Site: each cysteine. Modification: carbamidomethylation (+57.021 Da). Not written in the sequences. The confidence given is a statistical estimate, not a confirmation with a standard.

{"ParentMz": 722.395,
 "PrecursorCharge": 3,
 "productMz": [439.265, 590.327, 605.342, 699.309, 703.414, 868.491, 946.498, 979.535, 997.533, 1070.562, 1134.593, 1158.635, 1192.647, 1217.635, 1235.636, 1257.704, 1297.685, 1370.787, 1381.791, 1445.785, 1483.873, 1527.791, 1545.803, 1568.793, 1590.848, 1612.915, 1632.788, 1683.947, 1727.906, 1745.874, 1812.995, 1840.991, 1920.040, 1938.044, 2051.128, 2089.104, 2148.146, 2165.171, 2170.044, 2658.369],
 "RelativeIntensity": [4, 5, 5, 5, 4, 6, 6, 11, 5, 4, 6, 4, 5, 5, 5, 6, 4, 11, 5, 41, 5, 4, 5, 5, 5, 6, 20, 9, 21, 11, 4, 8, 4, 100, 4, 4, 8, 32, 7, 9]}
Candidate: NLPLHELITHEFINTFVK (confidence 0.99)
Formula: C102H157N25O27
Matched intensity: 50%
Bonds covered: 9 of 17
Organism: Mus musculus
Labelled peaks:
mz,ion
590.327,y5-H2O
703.414,y6-H2O
868.491,y7
997.533,y8
1134.593,y9
1217.635,y10-H2O
1235.636,y10
1297.685,b11
1590.848,y13
1727.906,y14
1840.991,y15
1938.044,y16
2051.128,y17
2165.171,precursor

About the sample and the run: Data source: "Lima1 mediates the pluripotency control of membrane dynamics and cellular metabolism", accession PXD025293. Sample species: Mus musculus. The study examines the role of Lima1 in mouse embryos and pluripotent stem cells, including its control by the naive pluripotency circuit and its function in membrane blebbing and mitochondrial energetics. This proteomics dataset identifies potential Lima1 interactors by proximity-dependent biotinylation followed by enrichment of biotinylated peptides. Conditions of this sample: treatment: proximity-dependent biotinylation of Lima1 interactors; extract: anti-biotin antibody enrichment of biotinylated peptides. The proteins underwent trypsin digestion. For these measurements the instrument was timsTOF Pro. Processing: isotope clusters collapsed and converted to charge 1; other peaks left as measured.